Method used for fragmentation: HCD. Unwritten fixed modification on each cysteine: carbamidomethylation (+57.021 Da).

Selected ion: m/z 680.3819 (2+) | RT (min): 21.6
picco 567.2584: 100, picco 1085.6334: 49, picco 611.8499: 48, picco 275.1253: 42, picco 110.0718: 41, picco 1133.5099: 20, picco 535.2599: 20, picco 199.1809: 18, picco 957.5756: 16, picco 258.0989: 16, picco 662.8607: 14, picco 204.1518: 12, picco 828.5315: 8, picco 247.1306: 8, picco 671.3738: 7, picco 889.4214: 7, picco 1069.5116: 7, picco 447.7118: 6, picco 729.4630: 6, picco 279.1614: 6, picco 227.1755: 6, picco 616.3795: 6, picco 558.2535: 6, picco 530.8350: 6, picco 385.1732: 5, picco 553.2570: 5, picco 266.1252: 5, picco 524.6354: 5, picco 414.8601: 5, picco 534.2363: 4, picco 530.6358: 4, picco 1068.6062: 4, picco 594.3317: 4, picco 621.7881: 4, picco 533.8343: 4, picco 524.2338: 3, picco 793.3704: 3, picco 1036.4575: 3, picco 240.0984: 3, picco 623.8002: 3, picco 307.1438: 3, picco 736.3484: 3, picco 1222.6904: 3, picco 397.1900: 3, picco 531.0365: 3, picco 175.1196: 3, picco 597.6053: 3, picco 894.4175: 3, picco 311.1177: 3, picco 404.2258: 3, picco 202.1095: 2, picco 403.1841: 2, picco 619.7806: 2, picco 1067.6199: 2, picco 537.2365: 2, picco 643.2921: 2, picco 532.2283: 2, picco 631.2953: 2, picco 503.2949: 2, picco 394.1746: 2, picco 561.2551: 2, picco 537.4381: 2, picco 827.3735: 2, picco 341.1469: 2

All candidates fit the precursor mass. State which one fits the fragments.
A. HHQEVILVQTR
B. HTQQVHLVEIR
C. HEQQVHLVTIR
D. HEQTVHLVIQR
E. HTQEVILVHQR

Which one? A, HHQEVILVQTR. b and y ions that find a matching peak: 14 for A, 3 for B, 3 for C, 3 for D and 3 for E.

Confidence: 99%
Identified fragments:
- 110.0718: immonium H
- 175.1196: y1
- 199.1809: internal IL-CO
- 227.1755: internal IL
- 247.1306: a2
- 266.1252: internal HQ
- 275.1253: b2
- 307.1438: b5-H2O^2
- 385.1732: b3-H2O
- 403.1841: b3
- 404.2258: y3
- 503.2949: y4
- 532.2283: b4
- 611.8499: y10^2
- 616.3795: y5
- 631.2953: b5
- 671.3738: prec-H2O^2
- 729.4630: y6
- 828.5315: y7
- 957.5756: y8
- 1067.6199: y9-H2O
- 1068.6062: y9-NH3
- 1085.6334: y9
- 1222.6904: y10